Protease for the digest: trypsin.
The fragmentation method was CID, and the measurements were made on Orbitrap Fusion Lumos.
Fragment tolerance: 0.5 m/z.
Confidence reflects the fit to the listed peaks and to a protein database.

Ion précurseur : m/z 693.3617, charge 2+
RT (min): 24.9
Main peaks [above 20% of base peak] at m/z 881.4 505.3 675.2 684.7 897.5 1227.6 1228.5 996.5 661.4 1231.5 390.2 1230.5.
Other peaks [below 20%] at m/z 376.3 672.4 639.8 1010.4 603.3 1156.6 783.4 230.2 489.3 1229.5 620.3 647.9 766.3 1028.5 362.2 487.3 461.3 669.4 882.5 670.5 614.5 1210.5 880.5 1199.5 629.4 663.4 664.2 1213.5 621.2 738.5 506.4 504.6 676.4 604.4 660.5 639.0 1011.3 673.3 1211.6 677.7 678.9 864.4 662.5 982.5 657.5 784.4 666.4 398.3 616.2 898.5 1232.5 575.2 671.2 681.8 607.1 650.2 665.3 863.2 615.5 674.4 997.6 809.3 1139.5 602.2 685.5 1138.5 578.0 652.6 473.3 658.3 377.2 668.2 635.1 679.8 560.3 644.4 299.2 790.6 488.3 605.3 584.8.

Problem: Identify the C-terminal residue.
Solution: Lysine, symbol K.

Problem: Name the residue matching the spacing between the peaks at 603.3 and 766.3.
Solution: Between the peaks lies a gap of 163.0, matching tyrosine (Y), for which the residue mass is 163.1.

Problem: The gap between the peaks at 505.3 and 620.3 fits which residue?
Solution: The residue mass of aspartate (D) is 115.0, which matches the gap of 115.0.

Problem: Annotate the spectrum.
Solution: 376.3 [y1 +K(tmt)]; 505.3 [y2 +E]; 620.3 [y3 +D]; 783.4 [y4 +Y]; 897.5 [y5 +N]; 996.5 [y6 +V]; 390.2 [b1 +(tmt)-C(cam)]; 489.3 [b2 +V]; 603.3 [b3 +N]; 766.3 [b4 +Y]; 881.4 [b5 +D]; 1010.4 [b6 +E]; 487.3 [y2-H2O]; 880.5 [y5-NH3]; 864.4 [b5-NH3]; 362.2 [a1]; 461.3 [a2]; 982.5 [a6]; 377.2 [y1 iso1]; 506.4 [y2 iso1]; 604.4 [b3 iso1]; 621.2 [y3 iso1]; 784.4 [y4 iso1]; 882.5 [b5 iso1]; 898.5 [y5 iso1]; 997.6 [y6 iso1]; 1011.3 [b6 iso1]

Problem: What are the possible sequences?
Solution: (tmt)-C(cam)VNYDEK(tmt) [0.99]